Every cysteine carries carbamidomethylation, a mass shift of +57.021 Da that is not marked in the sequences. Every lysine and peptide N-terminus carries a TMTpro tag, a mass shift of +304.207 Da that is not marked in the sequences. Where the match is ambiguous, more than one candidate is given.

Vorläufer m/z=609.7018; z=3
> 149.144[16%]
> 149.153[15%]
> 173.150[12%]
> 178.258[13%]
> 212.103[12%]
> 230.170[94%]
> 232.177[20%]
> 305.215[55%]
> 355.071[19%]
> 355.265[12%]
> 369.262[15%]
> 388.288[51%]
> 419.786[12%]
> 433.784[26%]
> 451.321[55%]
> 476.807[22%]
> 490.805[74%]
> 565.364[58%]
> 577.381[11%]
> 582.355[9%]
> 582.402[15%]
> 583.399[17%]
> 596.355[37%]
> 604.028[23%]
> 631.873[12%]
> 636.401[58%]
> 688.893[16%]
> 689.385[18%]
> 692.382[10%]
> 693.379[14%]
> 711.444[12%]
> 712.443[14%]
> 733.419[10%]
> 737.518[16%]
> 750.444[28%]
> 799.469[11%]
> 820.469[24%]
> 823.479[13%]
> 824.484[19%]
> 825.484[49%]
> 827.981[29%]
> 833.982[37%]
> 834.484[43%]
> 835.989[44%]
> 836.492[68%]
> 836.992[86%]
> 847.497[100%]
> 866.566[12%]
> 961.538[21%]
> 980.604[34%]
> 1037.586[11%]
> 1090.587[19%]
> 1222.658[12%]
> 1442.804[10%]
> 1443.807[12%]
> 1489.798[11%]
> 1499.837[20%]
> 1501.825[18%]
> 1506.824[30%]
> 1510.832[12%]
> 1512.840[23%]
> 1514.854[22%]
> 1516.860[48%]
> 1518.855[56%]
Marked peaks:
ion	m/z
y1	451.321
y2	565.364
y3	636.401
y4	750.444
y5	847.497
y6	961.538
y7	1090.587
b1	737.518
b1++	369.262
b2	866.566
b2++	433.784
b3	980.604
b3++	490.805
b5++	596.355
b6++	631.873
b7++	688.893
y4-NH3	733.419
precursor-NH3+++	604.028
intact tag	305.215
Candidate: KENPNANK
Certainty: 99%
Molecular formula: C61[13C]21H138N16[15N]6O23 | Theoretical neutral mass: 1826.0832 Da | Precursor mass error: +0.2 ppm | Matched intensity: 37% | Backbone bonds with an ion: 7 of 7

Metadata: The sample material stems from Mus musculus. Enzyme used for proteolysis: trypsin. Acquisition details: instrument Orbitrap Fusion Lumos, fragmentation HCD.